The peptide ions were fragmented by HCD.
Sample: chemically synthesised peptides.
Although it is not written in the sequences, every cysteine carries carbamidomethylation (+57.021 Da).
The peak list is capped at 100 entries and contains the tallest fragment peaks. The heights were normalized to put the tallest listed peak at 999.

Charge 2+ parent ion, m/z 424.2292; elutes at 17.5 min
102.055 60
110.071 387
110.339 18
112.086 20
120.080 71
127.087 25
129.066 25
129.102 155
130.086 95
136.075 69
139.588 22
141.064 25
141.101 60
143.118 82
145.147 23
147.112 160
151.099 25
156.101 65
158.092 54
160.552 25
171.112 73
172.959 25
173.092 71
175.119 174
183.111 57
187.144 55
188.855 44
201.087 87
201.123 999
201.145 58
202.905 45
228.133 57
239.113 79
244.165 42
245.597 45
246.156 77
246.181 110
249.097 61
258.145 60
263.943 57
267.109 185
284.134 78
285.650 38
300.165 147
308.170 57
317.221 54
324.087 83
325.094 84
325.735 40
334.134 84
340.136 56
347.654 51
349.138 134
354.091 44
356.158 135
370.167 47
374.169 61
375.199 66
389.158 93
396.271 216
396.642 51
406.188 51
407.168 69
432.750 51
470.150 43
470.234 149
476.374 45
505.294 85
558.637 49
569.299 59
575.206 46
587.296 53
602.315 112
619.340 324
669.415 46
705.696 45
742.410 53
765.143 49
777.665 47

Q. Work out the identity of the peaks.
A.
- 201.123: a2
- 619.340: y6
- 147.112: y1
- 129.102: y1-H2O
- 602.315: y6-NH3
- 246.181: y2
- 130.086: y1-NH3
- 505.294: y5
- 374.169: int(NSTA)
- 317.221: y3

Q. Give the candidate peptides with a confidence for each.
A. DINSTAVK
Certainty: firm, 98%

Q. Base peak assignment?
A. The annotation at m/z 201.123 is a2, which stands for the first 2 residues (DI), charge 1+, minus CO.

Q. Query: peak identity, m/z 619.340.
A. That peak, m/z 619.340, is y6: the last 6 residues (NSTAVK), charge 1+.

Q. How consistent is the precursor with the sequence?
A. The theoretical value, m/z 424.2296, yields a relative error of -1.0 ppm.